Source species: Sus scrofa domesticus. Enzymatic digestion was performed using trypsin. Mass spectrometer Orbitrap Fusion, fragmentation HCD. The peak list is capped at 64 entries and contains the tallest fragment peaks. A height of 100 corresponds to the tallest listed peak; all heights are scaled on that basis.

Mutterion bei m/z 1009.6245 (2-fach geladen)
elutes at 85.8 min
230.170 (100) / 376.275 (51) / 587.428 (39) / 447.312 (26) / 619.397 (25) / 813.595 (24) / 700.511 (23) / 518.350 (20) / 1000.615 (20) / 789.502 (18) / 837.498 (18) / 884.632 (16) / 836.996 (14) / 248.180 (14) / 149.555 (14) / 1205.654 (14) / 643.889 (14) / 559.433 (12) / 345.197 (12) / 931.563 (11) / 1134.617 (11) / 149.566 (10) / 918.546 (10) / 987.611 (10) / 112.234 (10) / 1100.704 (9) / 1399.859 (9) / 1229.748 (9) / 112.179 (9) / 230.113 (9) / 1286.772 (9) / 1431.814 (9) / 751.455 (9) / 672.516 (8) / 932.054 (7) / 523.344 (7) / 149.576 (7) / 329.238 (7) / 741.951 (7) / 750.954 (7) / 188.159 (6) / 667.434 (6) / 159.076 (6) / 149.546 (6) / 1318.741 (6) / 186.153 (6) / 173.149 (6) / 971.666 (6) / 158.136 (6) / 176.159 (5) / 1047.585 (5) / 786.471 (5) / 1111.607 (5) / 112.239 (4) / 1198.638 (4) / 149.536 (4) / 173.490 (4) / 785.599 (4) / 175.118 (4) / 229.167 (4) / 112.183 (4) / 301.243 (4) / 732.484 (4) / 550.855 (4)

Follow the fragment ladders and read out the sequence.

Given a precursor m/z of 1009.6245 and a charge of 2+, the neutral mass equals 2017.234 Da.

From a start of water plus a proton (19.018), the y ions read from the C-terminal end:
y1 376.275: +357.257 = K(+229.16)
y2 447.312: +71.037 = A
y3 518.350: +71.038 = A
y4 619.397: +101.047 = T
y5 732.484: +113.087 = L/I
y6 789.502: +57.018 = G
y7 918.546: +129.044 = E
y8 1047.585: +129.039 = E
y9 1134.617: +87.032 = S
y10 1205.654: +71.037 = A
y11 1318.741: +113.087 = L/I
y12 1431.814: +113.073 = L/I
Delta (MH+ - last y): 586.43 = K(+229.16) with the terminal +229.16

b ions read from the N-terminal end; the starting point is a proton (1.007):
b1 587.428: +586.421 = K(+229.16) with the terminal +229.16
b2 700.511: +113.083 = L/I
b3 813.595: +113.084 = L/I
b4 884.632: +71.037 = A
b5 971.666: +87.034 = S
b6 1100.704: +129.038 = E
b7 1229.748: +129.044 = E
b8 1286.772: +57.024 = G
b9 1399.859: +113.087 = L/I

The matching peptide is [TMT6plex]-K[TMT6plex]LLASEEGITAAK[TMT6plex]; 2017.239 Da is its calculated mass. Telling L from I takes more than these masses.

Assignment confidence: secure
Peak identities:
159.076  AS internal
230.170  whole tag
376.275  y1
447.312  y2
518.350  y3
550.855  b6²⁺
559.433  a1
587.428  b1
619.397  y4
643.889  b8²⁺
672.516  a2
700.511  b2
732.484  y5
741.951  b10-H2O²⁺
750.954  b10²⁺
751.455  b10²⁺ iso1
785.599  a3
786.471  b11²⁺
789.502  y6
813.595  b3
884.632  b4
918.546  y7
971.666  b5
1000.615  precursor-H2O²⁺
1047.585  y8
1100.704  b6
1134.617  y9
1205.654  y10
1229.748  b7
1286.772  b8
1318.741  y11
1399.859  b9
1431.814  y12